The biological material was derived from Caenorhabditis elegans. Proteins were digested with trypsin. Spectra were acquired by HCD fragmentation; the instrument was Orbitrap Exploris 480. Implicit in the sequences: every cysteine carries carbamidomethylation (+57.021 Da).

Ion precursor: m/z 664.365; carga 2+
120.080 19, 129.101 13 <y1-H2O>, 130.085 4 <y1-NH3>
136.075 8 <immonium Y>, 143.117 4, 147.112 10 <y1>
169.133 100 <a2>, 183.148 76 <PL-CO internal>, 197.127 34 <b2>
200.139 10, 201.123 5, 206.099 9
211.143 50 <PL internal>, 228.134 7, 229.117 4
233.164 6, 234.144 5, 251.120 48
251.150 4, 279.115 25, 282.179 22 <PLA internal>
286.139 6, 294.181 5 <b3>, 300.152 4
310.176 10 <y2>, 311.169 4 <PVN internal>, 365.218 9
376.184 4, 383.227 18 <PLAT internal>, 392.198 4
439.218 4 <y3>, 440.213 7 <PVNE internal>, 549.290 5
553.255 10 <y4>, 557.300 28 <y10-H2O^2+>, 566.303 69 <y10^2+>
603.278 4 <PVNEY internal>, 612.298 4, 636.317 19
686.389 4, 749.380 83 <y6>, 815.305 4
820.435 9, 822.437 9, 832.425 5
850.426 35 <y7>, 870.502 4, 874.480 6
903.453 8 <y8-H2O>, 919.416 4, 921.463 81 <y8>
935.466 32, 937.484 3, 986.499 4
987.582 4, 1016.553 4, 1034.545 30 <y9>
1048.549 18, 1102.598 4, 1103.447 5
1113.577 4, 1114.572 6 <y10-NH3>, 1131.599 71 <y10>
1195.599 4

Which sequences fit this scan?
1. PVPLATPVNEYK: 0.99

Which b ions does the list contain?
b2 and b3.